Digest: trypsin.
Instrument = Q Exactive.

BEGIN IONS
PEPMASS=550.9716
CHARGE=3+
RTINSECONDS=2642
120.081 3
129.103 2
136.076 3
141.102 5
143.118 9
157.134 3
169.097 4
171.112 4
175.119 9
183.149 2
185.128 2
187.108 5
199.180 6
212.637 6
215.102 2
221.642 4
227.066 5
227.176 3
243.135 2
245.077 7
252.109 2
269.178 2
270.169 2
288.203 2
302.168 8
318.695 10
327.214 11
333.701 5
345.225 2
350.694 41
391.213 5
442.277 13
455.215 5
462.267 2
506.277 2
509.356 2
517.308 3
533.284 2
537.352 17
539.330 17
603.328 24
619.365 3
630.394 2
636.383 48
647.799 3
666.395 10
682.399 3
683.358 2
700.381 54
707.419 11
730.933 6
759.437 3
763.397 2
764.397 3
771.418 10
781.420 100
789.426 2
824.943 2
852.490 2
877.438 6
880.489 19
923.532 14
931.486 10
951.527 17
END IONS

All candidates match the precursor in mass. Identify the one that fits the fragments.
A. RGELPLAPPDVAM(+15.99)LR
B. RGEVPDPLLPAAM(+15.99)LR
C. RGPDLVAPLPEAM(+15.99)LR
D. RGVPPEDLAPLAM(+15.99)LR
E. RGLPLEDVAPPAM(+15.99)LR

E fits best. b and y ions that find a matching peak: 5 for A, 3 for B, 3 for C, 4 for D and 18 for E.

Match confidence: 99%
Annotation: int. AP-CO 141.102, int. GL-CO 143.118, int. AP 169.097, int. GL 171.112, y1 175.119, int. DV-CO 187.108, b4++ 212.637, int. DV 215.102, int. ED-H2O 227.066, int. LE 243.135, int. ED 245.077, b5++ 269.178, y5-CH4SO++ 270.169, y2 288.203, y5++ 302.168, y6-CH4SO++ 318.695, b3 327.214, b6++ 333.701, y6++ 350.694, b7++ 391.213, y4-CH4SO 442.277, int. PLED 455.215, y4 506.277, a5 509.356, b5 537.352, y5-CH4SO 539.330, y5 603.328, y6-CH4SO 636.383, b6 666.395, y6-NH3 683.358, y6 700.381, y7-CH4SO 707.419, b7-NH3 764.397, y7 771.418, b7 781.420, a8 852.490, b8 880.489, a9 923.532, b9 951.527